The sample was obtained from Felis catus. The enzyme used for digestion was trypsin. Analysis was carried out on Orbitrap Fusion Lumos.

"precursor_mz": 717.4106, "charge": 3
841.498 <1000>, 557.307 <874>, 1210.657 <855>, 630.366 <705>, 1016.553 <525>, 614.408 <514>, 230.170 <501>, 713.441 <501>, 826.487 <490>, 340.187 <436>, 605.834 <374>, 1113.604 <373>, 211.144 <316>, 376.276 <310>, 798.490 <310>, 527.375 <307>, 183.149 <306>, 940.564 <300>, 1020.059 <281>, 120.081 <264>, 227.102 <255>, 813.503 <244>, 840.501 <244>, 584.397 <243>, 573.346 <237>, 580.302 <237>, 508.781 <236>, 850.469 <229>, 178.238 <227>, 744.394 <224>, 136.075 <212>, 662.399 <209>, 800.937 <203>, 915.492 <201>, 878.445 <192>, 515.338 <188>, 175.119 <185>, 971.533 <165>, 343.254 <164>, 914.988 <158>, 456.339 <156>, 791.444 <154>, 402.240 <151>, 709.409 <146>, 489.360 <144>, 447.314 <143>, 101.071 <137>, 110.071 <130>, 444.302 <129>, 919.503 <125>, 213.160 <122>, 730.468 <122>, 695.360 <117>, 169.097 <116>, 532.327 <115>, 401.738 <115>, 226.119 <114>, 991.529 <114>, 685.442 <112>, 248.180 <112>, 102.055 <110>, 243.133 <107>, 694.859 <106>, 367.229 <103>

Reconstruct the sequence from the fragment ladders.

Precursor m/z 717.4106, charge 3+, neutral mass 2149.210 Da.

y series read C-terminus first; origin at water plus a proton (19.018):
y1 175.119: +156.101 = R
y ion 662.399: +487.280 = an unread stretch
y ion 791.444: +129.045 = E
y ion 919.503: +128.059 = Q
y ion 1016.553: +97.050 = P
y ion 1113.604: +97.051 = P
y ion 1210.657: +97.053 = P
Remainder from the last y ion to MH+: 939.56 = an unread stretch

The b ladder begins at 1.007 (a proton) and is read from the N-terminus:
b1 343.254: +342.247 = L/I with the terminal +229.16
b2 456.339: +113.085 = L/I
b3 527.375: +71.036 = A
b4 584.397: +57.022 = G
b5 713.441: +129.044 = E
b6 841.498: +128.057 = Q
b7 940.564: +99.066 = V

The steps fix [+229.1629]-LLAGEQVPPPQE[487.280]R, where a mass stands for residues that they leave open. Leu and Ile weigh the same, so both are written L.

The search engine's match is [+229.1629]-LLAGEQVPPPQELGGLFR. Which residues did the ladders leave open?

LGGLF accounts for the 487.280 gap (calc. 487.279).
The whole peptide comes to 2149.210 Da, against 2149.210 measured.

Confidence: almost certain
Labelled peaks:
mz,ion
175.119,y1
662.399,y6
791.444,y7
919.503,y8
1016.553,y9
508.781,y9(2+)
1113.604,y10
557.307,y10(2+)
1210.657,y11
605.834,y11(2+)
343.254,b1
456.339,b2
527.375,b3
584.397,b4
713.441,b5
841.498,b6
940.564,b7
685.442,a5
813.503,a6
226.119,int. PQ
243.133,int. EL
101.071,imm Q
102.055,imm E
120.081,imm F
230.170,intact tag
Further peaks fit a co-eluting peptide: [+229.1629]-ALTVPELTQQMFDAK[+229.1629], charge 3, m/z 717.40; its peaks: y1 376.276, y2 447.314, b3 515.338, b4 614.408, y4 709.409, b6 840.501